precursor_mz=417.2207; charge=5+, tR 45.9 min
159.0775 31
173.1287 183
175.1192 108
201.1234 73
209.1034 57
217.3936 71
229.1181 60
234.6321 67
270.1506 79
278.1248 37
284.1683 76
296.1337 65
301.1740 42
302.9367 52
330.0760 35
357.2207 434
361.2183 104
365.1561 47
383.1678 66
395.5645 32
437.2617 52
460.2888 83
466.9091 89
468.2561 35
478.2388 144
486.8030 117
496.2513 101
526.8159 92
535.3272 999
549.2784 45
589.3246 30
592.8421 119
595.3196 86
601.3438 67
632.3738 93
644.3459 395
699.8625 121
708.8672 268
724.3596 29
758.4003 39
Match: ASAHSIVECDPVRKEVSVR (confidence 0.99)
Mods: none
Calculated mass: 2081.0688 Da
Share of listed intensity explained: 77%
Backbone bonds with an ion: 12 of 18
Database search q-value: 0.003
Order not fixed by the main ion series: A1-S2, A3-I6, R13-K14, S17-V18
Ions assigned: 159.0775 (b2+), 173.1287 (int SI-CO), 175.1192 (y1+), 201.1234 (int SI), 209.1034 (int AH), 229.1181 (int VE), 278.1248 (int SAH-H2O), 296.1337 (int SAH), 357.2207 (y9+++), 361.2183 (y3+), 383.1678 (int SAHS), 395.5645 (y10+++), 437.2617 (y7++), 460.2888 (y4+), 468.2561 (int DPVR), 486.8030 (y8++), 526.8159 (y9-NH3++), 535.3272 (y9++), 549.2784 (b6-H2O+), 589.3246 (y5+), 592.8421 (y10++), 644.3459 (y11++), 699.8625 (y12-H2O++), 708.8672 (y12++), 758.4003 (y13++)

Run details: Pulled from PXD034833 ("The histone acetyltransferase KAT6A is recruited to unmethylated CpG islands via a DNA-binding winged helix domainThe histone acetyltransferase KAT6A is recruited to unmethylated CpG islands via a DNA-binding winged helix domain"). Sample species: Homo sapiens. Recorded for this sample: strain: HEK293; material: cells; extract: FLAG immunoprecipitation. The protease used was trypsin. MS2 spectra: HCD, acquired on Q Exactive HF.